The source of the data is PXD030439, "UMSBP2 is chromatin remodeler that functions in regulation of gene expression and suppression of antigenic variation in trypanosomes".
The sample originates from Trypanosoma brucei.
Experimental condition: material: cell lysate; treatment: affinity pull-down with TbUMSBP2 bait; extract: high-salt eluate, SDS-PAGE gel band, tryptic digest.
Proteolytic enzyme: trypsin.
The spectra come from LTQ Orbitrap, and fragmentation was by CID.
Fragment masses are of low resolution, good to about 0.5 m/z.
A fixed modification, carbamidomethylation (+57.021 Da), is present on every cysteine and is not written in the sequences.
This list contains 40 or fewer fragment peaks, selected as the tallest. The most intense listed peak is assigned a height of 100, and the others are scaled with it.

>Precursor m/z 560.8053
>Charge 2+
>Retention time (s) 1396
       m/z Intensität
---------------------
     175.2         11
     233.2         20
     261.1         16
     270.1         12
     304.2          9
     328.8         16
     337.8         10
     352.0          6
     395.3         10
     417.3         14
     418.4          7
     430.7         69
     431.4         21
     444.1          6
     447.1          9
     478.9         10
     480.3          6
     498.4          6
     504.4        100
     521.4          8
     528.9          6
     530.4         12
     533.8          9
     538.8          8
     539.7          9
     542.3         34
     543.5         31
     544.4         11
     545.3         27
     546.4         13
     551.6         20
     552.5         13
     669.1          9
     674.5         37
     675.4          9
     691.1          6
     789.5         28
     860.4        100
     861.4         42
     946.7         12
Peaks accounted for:
175.2: y1 +R
417.3: y3 +LE
545.3: y4 +K
674.5: y5 +E
337.8: y5++
789.5: y6 +D
395.3: y6++
860.4: y7 +A
430.7: y7++
504.4: y8++ +F
261.1: b2 +LF
447.1: b4 +AD
946.7: b8
233.2: a2
304.2: y2 or a3
546.4: y4 M+1
675.4: y5 M+1
861.4: y7 M+1
Leading candidate: LFADEKLER
Confidence: 99%
Also possible: none in contention
Mods: none
Monoisotopic mass: 1119.5924 Da
Precursor mass error: +3.2 ppm
Share of listed intensity explained: 67%
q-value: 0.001
Protein match: Threonine synthase, putative (Tb07.26A24.1130, Q57X55)
Neutral mass: 1119.596 Da
Residues the ladder does not order: L7-E8